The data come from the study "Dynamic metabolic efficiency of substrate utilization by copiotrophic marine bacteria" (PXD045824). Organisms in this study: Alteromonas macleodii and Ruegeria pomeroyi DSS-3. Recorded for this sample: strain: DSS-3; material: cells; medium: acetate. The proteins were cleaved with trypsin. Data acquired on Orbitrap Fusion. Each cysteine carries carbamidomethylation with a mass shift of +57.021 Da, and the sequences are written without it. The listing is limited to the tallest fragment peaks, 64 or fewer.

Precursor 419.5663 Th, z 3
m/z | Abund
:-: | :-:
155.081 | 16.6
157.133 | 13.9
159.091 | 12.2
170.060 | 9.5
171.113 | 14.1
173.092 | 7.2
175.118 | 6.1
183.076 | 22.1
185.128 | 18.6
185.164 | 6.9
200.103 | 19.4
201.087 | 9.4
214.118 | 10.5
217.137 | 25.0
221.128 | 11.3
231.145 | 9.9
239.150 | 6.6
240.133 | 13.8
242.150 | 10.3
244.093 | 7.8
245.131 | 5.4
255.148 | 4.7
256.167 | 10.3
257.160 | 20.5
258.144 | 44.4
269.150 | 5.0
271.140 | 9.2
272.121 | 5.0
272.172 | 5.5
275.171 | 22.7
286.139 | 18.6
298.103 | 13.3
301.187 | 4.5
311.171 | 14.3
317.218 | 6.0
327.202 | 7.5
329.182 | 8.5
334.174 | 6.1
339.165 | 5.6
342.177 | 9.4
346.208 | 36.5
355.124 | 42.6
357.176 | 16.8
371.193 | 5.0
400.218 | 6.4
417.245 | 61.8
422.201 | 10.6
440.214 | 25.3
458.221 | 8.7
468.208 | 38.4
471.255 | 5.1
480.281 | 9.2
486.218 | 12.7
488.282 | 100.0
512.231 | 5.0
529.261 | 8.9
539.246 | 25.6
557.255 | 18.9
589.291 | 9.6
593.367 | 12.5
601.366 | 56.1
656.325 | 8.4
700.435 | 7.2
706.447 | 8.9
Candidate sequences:
1. EADGLAVLAAAQK, firm
PTMs: none
Precursor mass error: -0.1 ppm
Explained intensity: 74%
Cleavages seen: 8 of 12
Protein match: NADH-quinone oxidoreductase (nuoG, Q5LPS5)
Residues: 455-467
Precursor neutral mass: 1255.677 Da
Residues whose order the peaks leave open: E1-A2, D3-L5, Q12-K13
Fragment ions: int(LA-28) (157.133), int(GL) (171.113), a2 (173.092), b2-18 (183.076), int(LA) (185.128), int(AQ) (200.103), b2 (201.087), int(AAA) (214.118), int(GLA) (242.150), int(ADG) (244.093), int(LAA) (256.167), y2-18 (257.160), y2-17 (258.144), int(AAQ) (271.140), y2 (275.171), int(DGL) (286.139), b3-18 (298.103), y6^2+ (301.187), int(LAAA) (327.202), y3-17 (329.182), int(AAAQ) (342.177), y3 (346.208), b4-18 (355.124), int(ADGL) (357.176), y4-17 (400.218), y4 (417.245), a5 (458.221), b5-18 (468.208), y5-17 (471.255), b5 (486.218), y5 (488.282), a6 (529.261), b6-18 (539.246), b6 (557.255), y6 (601.366), b7 (656.325), y7 (700.435)